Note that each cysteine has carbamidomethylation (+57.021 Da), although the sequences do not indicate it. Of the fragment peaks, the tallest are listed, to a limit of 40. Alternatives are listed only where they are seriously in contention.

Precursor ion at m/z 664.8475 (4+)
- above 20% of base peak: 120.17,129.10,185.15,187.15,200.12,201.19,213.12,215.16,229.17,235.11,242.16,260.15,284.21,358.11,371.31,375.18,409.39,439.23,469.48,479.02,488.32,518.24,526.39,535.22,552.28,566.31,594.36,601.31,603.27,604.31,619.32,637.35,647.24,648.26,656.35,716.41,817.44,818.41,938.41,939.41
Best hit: VLAQDNTLTIQVGANDGETIDIDLK
Assignment confidence: 90%
Formula: C113H190N30O43
Error: +0.2 ppm
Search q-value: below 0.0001
Order not shown by the fragments: V1-L2, Q4-T9, Q11-E18, L24-K25
Interpreted peaks:
ion	m/z
y5	603.27
y7	817.44
a2	185.15
b2	213.12
y5 iso1	604.31
y2	260.15
y4	488.32
y6	716.41
y3	375.18
y2-H2O	242.16
b9-H2O	938.41
y1-H2O	129.10
b3	284.21
y7^2+	409.39
b10^2+	535.22
b9^2+	479.02

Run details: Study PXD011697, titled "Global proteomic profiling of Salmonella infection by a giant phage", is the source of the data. Biological source: Salmonella phage SPN3US. The sample: material: cells; medium: M9CA medium with glucose. Protease used: trypsin. Instrument = Orbitrap Fusion Lumos. Fragment tolerance: 0.5 m/z.